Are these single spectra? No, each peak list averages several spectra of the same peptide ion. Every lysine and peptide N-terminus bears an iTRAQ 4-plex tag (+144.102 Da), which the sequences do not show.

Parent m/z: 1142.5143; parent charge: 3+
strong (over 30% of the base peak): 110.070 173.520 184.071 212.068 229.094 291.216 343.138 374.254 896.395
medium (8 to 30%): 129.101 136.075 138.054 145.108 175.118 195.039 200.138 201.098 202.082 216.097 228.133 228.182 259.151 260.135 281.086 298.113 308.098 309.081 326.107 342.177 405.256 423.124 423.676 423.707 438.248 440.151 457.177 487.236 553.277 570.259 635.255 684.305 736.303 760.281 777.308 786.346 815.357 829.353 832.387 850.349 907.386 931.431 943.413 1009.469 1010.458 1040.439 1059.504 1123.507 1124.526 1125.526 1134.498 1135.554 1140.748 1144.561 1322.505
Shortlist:
1. DM[Oxidation]NNTNSLNNNNINNNNNININNDDM[Oxidation]K: 90%
Formula: C127[13C]6H217N45[15N]2O55S2
Calculated monoisotopic mass: 3424.5212 Da
Backbone bonds with an ion: 10 of 26
Residues whose order the peaks leave open: M2-N4, S7-I19, N22-D24
Ion assignments: {"cleaved tag": 145.108, "b1": 260.135, "y1": 291.216, "y2-CH4SO": 374.254, "y2": 438.248, "y3": 553.277, "b4": 635.255, "b5": 736.303, "b6-CH4SO": 786.346, "y6-CH4SO": 832.387, "b6": 850.349, "y6": 896.395, "y7": 1009.469, "y7 M+1": 1010.458, "y8-CH4SO": 1059.504, "y8": 1123.507, "y8 M+1": 1124.526, "y8 M+2": 1125.526}

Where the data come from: The sample was obtained from Plasmodium falciparum. Frag. method: HCD.